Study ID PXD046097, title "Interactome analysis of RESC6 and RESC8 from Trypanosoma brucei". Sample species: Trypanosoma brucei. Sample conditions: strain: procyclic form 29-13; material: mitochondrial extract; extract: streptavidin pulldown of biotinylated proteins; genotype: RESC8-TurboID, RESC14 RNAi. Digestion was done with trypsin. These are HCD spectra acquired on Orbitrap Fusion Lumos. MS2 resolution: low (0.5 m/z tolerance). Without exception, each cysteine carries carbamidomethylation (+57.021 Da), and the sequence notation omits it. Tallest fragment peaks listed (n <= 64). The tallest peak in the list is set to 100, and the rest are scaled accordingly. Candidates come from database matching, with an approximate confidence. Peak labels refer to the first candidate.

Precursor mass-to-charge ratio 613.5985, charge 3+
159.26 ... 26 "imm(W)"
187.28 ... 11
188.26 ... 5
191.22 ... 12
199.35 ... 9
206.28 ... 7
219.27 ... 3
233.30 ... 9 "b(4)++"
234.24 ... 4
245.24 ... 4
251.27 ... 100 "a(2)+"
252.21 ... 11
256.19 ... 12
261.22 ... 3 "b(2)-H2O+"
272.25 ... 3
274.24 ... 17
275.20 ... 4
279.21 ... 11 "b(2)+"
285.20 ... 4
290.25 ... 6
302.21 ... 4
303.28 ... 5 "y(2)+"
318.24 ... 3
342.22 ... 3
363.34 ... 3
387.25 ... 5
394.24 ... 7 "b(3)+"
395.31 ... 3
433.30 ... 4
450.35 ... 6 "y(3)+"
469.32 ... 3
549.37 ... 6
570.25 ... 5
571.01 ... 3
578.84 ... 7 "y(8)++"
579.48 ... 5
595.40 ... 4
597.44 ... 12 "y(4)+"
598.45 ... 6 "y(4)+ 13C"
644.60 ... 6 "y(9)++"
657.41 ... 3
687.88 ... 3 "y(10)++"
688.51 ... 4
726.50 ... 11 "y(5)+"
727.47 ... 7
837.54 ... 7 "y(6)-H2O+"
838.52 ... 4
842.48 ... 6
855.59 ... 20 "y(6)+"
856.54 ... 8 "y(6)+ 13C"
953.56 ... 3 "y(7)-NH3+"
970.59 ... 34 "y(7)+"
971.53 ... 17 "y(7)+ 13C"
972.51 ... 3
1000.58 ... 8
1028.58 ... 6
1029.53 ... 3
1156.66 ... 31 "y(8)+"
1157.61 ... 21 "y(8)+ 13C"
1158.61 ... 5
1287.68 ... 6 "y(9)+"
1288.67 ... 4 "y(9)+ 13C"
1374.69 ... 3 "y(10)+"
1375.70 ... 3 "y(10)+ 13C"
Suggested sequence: DYDASMWDEEFFRK [confident, 99%]
Elemental formula: C83H111N19O27S
Monoisotopic mass: 1837.7618 Da
Mass error: +6.5 ppm
Intensity explained: 63%
Protein match: Reiske iron-sulfur protein, mitochondrial (Tb09.211.4700, Q38D40)
Location: 102-115
Species: Trypanosoma brucei
Observed mass: 1837.774 Da
Stretches of unproven order: D1-Y2, R13-K14